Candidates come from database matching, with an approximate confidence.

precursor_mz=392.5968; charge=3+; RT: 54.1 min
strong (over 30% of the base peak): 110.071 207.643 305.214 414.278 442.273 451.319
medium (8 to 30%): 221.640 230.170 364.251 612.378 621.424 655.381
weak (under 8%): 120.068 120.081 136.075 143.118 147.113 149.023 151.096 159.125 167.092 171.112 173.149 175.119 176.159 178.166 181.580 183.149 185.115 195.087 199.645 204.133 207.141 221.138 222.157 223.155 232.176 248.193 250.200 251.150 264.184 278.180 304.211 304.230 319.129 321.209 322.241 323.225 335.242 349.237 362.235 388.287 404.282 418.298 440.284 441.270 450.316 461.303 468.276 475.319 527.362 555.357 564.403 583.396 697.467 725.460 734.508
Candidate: LLQSLGLK(tmtpro) (confidence 0.60) / something unlisted (confidence 0.40)
Explained peaks:
* 442.27 = b4
* 451.32 = y1
* 305.21 = intact tag
* 612.38 = b6
* 621.42 = y3
* 564.40 = y2
* 555.36 = b5
* 734.51 = y4
* 697.47 = a7
* 725.46 = b7

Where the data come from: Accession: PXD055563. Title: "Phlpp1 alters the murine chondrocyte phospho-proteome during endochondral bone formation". Sample origin: Mus musculus. Sample conditions: material: chondrocytes; extract: total protein (unenriched); fraction: 05. Peptides were generated by digestion with trypsin. Note that the instrument was Orbitrap Fusion Lumos.